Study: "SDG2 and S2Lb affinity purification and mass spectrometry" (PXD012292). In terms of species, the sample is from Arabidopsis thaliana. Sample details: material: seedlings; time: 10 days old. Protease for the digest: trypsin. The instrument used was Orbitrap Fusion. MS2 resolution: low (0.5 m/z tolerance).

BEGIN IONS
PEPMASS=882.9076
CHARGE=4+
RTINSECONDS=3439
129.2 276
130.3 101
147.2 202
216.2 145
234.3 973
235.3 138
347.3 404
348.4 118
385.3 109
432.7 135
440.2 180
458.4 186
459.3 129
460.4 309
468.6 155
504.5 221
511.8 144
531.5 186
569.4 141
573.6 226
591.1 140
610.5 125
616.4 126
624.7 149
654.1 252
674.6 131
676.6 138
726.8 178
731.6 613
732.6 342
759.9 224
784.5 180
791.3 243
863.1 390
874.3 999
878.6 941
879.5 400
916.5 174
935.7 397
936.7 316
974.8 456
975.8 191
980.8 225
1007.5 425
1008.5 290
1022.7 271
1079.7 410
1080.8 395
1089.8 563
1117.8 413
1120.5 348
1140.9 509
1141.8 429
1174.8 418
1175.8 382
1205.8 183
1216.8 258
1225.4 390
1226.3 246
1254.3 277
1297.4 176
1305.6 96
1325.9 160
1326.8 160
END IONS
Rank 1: KEAENC[Carbamidomethyl]DC[Carbamidomethyl]LQGFQVC[Carbamidomethyl]HSLGGGTGSGM[Oxidation]GTLLISK isolated at M+1 (prob. 85%)
Modifications: carbamidomethylation on C6, carbamidomethylation on C8, carbamidomethylation on C15 and oxidation on M26
Explained intensity: 59%
Cleavages seen: 20 of 32
Precursor neutral mass: 3527.601 Da (M+1 peak)
Marked peaks: 129.2 -> y1-H2O+; 147.2 -> y1+; 216.2 -> y2-H2O+; 234.3 -> y2+; 347.3 -> y3+; 458.4 -> b4+; 460.4 -> y4+; 468.6 -> y9++; 504.5 -> b8++; 511.8 -> y10++; 573.6 -> y5+; 591.1 -> y12++; 674.6 -> y6+; 676.6 -> y15++; 731.6 -> y7+; 732.6 -> y7+ isotope; 791.3 -> b13++; 878.6 -> y8+; 879.5 -> y8+ isotope; 935.7 -> y9+; 974.8 -> y20++; 1007.5 -> b8+; 1008.5 -> b8+ isotope; 1022.7 -> y10+; 1079.7 -> y11+; 1117.8 -> b19++; 1120.5 -> b9+; 1140.9 -> y23++; 1174.8 -> b21++; 1225.4 -> b22++; 1297.4 -> b24++; 1305.6 -> b11+; 1325.9 -> b25++